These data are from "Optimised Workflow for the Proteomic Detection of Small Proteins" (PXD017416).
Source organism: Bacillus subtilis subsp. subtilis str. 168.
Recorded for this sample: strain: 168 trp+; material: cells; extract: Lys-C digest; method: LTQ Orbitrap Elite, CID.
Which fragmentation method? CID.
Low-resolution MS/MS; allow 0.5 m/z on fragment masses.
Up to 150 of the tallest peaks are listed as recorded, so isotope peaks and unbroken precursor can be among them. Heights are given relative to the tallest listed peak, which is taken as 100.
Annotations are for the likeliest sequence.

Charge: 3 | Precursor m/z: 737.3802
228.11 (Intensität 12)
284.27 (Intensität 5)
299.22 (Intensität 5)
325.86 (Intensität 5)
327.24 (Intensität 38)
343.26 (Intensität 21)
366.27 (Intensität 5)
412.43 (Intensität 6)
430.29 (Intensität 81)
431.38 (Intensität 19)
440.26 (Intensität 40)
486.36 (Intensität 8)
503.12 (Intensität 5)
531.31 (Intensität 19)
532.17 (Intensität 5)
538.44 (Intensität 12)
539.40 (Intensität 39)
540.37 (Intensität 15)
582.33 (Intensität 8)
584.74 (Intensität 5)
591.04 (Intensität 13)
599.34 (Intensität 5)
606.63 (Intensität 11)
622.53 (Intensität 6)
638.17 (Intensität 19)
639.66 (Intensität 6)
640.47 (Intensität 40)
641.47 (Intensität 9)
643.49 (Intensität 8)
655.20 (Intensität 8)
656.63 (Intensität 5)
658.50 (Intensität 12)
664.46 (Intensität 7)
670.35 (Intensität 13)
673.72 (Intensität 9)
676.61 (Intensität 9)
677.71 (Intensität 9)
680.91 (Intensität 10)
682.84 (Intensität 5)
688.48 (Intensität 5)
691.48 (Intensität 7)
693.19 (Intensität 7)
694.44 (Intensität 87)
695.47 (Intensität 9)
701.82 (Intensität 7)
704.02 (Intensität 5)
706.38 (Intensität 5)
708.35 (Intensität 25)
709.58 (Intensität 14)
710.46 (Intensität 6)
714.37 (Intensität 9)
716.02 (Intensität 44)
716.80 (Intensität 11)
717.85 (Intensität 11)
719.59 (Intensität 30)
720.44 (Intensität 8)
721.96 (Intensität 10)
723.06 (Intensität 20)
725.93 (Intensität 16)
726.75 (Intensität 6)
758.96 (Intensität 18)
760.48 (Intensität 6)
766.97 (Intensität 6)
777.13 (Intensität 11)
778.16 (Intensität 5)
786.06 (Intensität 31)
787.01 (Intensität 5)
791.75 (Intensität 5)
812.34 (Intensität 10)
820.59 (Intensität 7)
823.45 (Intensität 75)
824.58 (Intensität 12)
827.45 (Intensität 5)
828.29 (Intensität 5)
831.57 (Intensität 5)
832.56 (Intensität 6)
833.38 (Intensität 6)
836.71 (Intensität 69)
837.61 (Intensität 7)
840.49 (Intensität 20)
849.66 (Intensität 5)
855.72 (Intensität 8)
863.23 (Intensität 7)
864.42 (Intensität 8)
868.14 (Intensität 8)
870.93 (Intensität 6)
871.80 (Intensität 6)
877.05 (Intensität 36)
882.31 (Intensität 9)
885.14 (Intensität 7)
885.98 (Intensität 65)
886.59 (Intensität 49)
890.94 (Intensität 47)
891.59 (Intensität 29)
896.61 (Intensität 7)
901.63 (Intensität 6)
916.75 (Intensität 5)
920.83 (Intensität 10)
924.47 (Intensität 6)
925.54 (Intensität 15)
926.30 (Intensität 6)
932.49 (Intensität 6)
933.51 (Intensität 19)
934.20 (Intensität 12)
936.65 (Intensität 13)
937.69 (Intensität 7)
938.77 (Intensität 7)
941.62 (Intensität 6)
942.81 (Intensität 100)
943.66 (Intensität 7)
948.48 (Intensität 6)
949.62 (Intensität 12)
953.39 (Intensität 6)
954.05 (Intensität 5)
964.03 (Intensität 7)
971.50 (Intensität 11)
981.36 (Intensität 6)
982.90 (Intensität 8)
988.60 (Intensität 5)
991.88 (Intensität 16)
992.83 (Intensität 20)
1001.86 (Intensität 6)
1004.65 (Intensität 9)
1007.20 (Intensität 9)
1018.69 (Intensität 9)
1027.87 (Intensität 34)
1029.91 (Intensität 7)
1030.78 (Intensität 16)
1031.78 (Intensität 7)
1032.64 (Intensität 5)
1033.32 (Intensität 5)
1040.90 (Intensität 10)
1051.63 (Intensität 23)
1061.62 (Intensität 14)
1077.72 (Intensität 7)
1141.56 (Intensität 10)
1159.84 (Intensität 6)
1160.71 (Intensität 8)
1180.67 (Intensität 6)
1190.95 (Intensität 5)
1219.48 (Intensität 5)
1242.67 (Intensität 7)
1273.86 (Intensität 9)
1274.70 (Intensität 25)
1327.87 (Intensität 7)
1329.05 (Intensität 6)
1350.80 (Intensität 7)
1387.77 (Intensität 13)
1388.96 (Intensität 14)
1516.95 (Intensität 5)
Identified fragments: y3 +PVK at 343.26; y4 +S at 430.29; y5 +T at 531.31; y6 +Y at 694.44; y7 +E at 823.45; y8 +I at 936.65; y9 +D at 1051.63; y10 +E at 1180.67; y10(2+) at 591.04; y11(2+) +F at 664.46; y13(2+) +DQ at 786.06; y14(2+) +T at 836.71; y15(2+) +V at 885.98; y16(2+) +L at 942.81; y18(2+) +AV at 1027.87; b2 +[Carbamyl]-IA at 228.11; b3 +V at 327.24; b4 +L at 440.26; b5 +V at 539.40; b6 +T at 640.47; b11 at 1274.70; b11(2+) at 638.17; b12 +I at 1387.77; b13(2+) +E at 758.96; b14(2+) +Y at 840.49; b15(2+) +T at 890.94; y16-H2O(2+) at 933.51; y18-H2O(2+) at 1018.69; b16-H2O(2+) at 925.54; a3 at 299.22; y4+i at 431.38; y5+i at 532.17; b5+i at 540.37; b6+i at 641.47; y6+i at 695.47; y7+i at 824.58; y8+i at 937.69; b12+i at 1388.96
Plausible peptides:
  [Carbamyl]-IAVLVTDQFEDIEYTSPVK (0.90)
Modified residues: carbamylation on the N-terminus
Molecular formula: C100H156N22O34
Precursor error: +1.5 ppm
Species: Bacillus subtilis
Observed mass: 2209.119 Da